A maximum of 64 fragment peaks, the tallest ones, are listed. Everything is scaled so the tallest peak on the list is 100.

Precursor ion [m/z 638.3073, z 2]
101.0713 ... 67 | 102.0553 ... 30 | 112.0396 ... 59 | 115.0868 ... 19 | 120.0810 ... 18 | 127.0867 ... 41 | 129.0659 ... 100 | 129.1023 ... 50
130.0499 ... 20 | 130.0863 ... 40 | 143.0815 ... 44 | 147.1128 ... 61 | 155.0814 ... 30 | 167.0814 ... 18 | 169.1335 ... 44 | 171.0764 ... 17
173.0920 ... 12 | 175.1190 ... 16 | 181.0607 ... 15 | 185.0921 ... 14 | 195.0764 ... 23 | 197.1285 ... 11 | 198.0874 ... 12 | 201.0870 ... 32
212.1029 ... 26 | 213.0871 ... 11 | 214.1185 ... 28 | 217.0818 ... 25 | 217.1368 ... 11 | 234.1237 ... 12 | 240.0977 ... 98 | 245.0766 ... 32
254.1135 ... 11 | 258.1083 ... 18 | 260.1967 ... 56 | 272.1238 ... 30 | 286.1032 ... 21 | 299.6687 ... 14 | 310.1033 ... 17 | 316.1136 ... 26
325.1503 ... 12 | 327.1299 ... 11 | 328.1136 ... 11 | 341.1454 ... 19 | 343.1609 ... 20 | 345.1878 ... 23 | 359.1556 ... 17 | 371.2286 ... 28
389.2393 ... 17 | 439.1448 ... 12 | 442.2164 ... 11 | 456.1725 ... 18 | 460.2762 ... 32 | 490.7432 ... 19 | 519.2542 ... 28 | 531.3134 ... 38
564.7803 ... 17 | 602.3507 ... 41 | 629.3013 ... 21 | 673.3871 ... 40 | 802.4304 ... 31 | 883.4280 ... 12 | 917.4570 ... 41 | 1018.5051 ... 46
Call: [+42.0106]-SQTDEAAAAELK
Chance of being right: 0.99
Close rivals: none found
Precursor mass error: +0.8 ppm; Matched intensity: 63%; Cleavages seen: 11 of 11; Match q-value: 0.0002; Protein match: 40S ribosomal protein S15 (bma-rps-15, A0A0J9Y5J8); Protein's organism: Brugia malayi; Neutral mass: 1274.600 Da; Order taken from the database: none
Annotated peaks:
147.11 → y1 +K
260.20 → y2 +L
389.24 → y3 +E
460.28 → y4 +A
531.31 → y5 +A
602.35 → y6 +A
673.39 → y7 +A
802.43 → y8 +E
917.46 → y9 +D
1018.51 → y10 +T
130.05 → b1 +[+42.0106]-S
258.11 → b2 +Q
359.16 → b3 +T
129.10 → y1-H2O
130.09 → y1-NH3
371.23 → y3-H2O
564.78 → y11-H2O++
240.10 → b2-H2O
341.15 → b3-H2O
456.17 → b4-H2O
102.06 → a1
629.30 → p-H2O++
115.09 → internal-AA-CO
143.08 → internal-AA
173.09 → internal-EA-CO
201.09 → internal-EA
214.12 → internal-AAA
217.08 → internal-TD
245.08 → internal-DE
254.11 → internal-EAA-H2O
272.12 → internal-EAA
316.11 → internal-DEA
343.16 → internal-EAAA
101.07 → imm. Q

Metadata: The material is from Brugia malayi. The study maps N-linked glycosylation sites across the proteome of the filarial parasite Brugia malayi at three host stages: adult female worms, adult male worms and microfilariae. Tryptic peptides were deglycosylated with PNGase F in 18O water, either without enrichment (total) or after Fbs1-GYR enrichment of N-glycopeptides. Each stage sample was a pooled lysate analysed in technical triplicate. The protein sample was treated with trypsin for digestion. Recorded with HCD fragmentation (instrument: Q Exactive).